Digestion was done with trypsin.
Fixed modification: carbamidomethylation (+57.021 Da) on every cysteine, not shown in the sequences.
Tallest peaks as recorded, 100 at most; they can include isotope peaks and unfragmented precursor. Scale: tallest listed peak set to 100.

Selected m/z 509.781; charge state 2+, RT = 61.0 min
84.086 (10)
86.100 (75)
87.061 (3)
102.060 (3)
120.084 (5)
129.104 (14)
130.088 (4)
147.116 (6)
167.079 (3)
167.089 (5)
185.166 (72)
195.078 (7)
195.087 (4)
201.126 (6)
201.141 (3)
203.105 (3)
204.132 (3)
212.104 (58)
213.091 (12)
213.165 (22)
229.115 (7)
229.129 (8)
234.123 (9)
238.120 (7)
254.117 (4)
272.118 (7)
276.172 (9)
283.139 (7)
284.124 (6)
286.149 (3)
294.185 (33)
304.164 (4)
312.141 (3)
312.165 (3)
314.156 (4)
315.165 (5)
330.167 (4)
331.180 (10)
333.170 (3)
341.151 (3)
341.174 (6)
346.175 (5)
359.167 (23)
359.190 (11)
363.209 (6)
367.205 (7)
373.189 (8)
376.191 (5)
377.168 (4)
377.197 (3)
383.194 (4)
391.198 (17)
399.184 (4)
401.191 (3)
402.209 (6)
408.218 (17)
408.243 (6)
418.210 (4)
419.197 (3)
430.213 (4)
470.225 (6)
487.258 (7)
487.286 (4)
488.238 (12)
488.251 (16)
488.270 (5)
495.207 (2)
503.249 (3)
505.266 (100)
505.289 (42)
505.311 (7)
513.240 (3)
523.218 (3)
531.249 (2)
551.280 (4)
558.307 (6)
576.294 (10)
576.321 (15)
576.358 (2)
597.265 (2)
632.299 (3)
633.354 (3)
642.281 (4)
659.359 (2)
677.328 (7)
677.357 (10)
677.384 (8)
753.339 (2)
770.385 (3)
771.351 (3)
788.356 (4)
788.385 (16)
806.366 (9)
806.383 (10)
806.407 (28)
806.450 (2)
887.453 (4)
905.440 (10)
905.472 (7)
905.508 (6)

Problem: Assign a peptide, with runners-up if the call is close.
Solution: IVETAPNFK
Assignment confidence: confident

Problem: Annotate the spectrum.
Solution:
- 185.166: a2
- 294.185: y2
- 806.407: y7
- 408.218: y3
- 391.198: y3-NH3
- 488.251: y4-NH3
- 788.385: y7-H2O
- 576.321: y5
- 129.104: y1-H2O
- 677.357: y6
- 276.172: y2-H2O
- 283.139: APN internal
- 905.472: y8
- 330.167: VET internal
- 887.453: y8-H2O
- 130.088: y1-NH3
- 659.359: y6-H2O

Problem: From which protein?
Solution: Elongation factor P (efp, P56004, Helicobacter pylori), residues 134 to 142.

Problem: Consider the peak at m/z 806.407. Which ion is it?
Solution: What appears at m/z 806.407 is y7, namely the last 7 residues (ETAPNFK), charge 1+.